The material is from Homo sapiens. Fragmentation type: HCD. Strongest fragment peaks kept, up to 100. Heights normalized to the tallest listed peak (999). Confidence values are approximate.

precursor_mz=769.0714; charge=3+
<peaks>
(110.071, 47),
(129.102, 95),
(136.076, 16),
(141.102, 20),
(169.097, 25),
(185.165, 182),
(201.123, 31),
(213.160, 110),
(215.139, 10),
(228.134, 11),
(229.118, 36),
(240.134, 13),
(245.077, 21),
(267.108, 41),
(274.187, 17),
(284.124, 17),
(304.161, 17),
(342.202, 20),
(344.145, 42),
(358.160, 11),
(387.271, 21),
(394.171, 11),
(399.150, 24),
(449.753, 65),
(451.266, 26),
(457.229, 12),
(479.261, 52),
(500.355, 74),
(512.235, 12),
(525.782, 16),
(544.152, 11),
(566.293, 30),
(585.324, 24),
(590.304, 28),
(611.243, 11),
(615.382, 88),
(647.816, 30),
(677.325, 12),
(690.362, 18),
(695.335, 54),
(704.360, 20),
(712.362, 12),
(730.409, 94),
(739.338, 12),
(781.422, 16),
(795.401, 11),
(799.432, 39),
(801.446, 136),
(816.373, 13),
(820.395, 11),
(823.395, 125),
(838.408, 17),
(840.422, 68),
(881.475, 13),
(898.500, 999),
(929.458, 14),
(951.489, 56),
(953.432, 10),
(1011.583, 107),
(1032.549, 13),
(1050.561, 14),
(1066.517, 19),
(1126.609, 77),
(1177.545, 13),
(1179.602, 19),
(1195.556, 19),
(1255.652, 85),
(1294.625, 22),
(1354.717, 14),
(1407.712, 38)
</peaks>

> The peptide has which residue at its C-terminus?
V, that is, valine.

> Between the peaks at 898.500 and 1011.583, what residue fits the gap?
The residue matching the gap of 113.083 is leucine or isoleucine (L/I), residue mass 113.084.

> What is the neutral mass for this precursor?
It comes to 2304.192 Da, via (m/z − 1.00728) × 3.

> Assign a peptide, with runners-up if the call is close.
LVEHSEQKVEDLPADDILRV
Estimated probability: 0.99
Not ruled out: none

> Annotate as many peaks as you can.
898.500 y8
185.165 a2
801.446 y7
823.395 b7
213.160 b2
1011.583 y9
730.409 y6
615.382 y5
1255.652 y11
1126.609 y10
500.355 y4
449.753 y8++
951.489 b8
695.335 b6
479.261 b4
110.071 immonium H
344.145 int VED
267.108 int EH
1407.712 b12
229.118 int VE
201.123 int VE-CO
566.293 b5
647.816 b11++
590.304 b10++
451.266 a4
169.097 int PA
399.150 int PADD
1294.625 b11
245.077 int ED
387.271 y3
141.102 int PA-CO
704.360 b12++
342.202 b3
1179.602 b10
284.124 int PAD
274.187 y2
525.782 b9++
1354.717 y12
1050.561 b9
240.134 b4++
881.475 y8-NH3
1032.549 b9-H2O
677.325 b6-H2O
457.229 int VEDL
512.235 int PADDI
358.160 int EDL
795.401 a7

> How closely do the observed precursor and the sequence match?
Since the calculated m/z is 769.0727, the error works out to -1.6 ppm.

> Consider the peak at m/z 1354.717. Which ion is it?
Ion: y12. m/z: 1354.717. Corresponds to the last 12 residues (VEDLPADDILRV), charge 1+.